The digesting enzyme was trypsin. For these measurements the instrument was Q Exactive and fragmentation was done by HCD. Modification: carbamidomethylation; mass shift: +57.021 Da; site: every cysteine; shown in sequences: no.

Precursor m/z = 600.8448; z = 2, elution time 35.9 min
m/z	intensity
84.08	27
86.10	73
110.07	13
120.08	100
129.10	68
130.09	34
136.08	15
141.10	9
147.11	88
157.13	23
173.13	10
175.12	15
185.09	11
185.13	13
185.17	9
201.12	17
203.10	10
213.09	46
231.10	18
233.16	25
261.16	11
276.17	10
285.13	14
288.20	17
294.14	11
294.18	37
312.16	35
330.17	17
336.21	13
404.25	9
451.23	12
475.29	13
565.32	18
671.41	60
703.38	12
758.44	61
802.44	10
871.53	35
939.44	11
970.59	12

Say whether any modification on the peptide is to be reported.
Nope.

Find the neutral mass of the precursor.
1199.675 Da, calculated as (m/z − 1.00728) × 2.

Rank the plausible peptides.
  ETVLSPVAGSIK: near certain

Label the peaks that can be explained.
{"147.11": "y1", "86.10": "imm. L/I", "129.10": "y1-H2O", "758.44": "y8", "671.41": "y7", "213.09": "b2-H2O", "312.16": "b3-H2O", "871.53": "y9", "130.09": "y1-NH3", "84.08": "imm. K-NH3", "231.10": "b2", "330.17": "b3", "201.12": "int TV", "475.29": "y5", "336.21": "y7^2", "970.59": "y10", "185.09": "int SP", "203.10": "a2", "173.13": "int TV-CO", "404.25": "y4"}

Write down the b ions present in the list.
b2 and b3.

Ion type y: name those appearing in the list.
y1, y4, y5, y7, y8, y9 and y10.

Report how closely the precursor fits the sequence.
-0.9 ppm, based on a calculated m/z of 600.8454.